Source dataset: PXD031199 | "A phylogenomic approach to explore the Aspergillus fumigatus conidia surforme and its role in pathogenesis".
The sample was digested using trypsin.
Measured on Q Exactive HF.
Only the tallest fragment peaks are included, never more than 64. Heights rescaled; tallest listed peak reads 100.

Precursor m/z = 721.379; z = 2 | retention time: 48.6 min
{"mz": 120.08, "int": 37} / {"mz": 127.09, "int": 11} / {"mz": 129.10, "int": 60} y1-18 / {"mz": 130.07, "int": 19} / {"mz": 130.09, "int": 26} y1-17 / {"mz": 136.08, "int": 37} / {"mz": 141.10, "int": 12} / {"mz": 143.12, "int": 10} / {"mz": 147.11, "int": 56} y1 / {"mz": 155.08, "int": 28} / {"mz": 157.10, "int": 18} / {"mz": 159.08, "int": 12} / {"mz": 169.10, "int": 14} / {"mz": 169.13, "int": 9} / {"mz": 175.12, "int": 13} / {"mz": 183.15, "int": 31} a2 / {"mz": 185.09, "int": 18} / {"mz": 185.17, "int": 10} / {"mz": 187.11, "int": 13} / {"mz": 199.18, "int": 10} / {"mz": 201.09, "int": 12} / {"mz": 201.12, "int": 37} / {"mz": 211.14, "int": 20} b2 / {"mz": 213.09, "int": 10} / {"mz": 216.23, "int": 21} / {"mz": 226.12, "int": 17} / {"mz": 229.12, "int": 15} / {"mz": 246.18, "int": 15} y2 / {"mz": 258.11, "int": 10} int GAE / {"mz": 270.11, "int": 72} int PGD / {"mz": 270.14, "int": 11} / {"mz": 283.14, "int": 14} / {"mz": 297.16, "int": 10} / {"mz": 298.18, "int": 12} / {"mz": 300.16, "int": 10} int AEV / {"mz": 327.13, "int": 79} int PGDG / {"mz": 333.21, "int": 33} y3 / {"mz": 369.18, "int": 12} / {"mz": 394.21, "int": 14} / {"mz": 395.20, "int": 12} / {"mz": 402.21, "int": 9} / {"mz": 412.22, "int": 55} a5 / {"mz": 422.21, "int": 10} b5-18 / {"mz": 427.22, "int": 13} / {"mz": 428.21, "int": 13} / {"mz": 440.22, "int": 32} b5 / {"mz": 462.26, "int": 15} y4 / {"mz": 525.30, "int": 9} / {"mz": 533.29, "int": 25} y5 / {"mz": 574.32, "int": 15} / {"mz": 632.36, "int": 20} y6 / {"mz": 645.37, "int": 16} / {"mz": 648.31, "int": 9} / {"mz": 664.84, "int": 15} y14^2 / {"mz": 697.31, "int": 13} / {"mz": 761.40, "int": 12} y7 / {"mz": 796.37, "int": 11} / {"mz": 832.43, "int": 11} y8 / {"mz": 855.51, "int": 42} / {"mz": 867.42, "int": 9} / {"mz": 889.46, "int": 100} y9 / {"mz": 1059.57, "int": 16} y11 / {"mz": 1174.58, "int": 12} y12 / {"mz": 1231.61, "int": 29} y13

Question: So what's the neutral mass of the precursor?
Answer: It is 1440.743 Da, since (m/z − 1.00728) × 2 gives that value.

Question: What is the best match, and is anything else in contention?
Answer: IPGDGIGAEVAESVK
Assignment confidence: 0.99

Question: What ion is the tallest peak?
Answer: mz=889.46; ion=y9; description=the last 9 residues (GAEVAESVK), charge 1+